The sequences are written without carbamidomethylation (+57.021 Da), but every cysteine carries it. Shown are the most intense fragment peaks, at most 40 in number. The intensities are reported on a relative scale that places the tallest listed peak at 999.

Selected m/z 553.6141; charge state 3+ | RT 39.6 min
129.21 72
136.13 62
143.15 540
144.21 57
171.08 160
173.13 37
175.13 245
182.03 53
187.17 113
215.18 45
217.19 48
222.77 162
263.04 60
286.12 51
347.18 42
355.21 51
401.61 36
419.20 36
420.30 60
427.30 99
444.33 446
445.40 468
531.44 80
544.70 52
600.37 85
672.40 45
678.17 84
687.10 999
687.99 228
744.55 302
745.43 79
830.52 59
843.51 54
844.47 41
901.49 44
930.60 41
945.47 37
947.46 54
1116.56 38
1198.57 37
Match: GIDPTRAPSYGVPGDR at M+1
Probability: 90%
Runners-up: none
Modifications: none
Molecular formula: C71H112N22O24
Share of listed intensity explained: 64%
Backbone bonds with an ion: 7 of 15
Observed mass: 1657.820 Da (M+1 peak)
Residues whose order the peaks leave open: G1-I2, P4-A7, P8-Y10, G11-V12, G14-D15
Peak annotations: 136.13 (Imm-Y); 143.15 (a2); 171.08 (b2); 175.13 (y1); 222.77 (y4 2+); 286.12 (b3); 347.18 (y3); 355.21 (a4); 427.30 (y4-NH3); 444.33 (y4); 600.37 (y6); 678.17 (y13-H2O 2+ or y13-NH3 2+); 687.10 (y13 2+); 744.55 (y14 2+); 947.46 (y9)

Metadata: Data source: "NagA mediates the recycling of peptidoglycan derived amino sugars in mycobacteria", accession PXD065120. In terms of species, the sample is from Mycolicibacterium smegmatis. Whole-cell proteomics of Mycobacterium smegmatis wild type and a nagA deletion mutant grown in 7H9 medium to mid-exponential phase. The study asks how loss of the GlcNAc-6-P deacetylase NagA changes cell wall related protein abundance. The sample: material: whole cells; medium: Middlebrook 7H9; time: mid-exponential phase (OD600 0.8); genotype: wild type. The peptides result from digestion with trypsin. The instrument in this experiment was Orbitrap Fusion. Fragment m/z values are accurate only to about 0.5.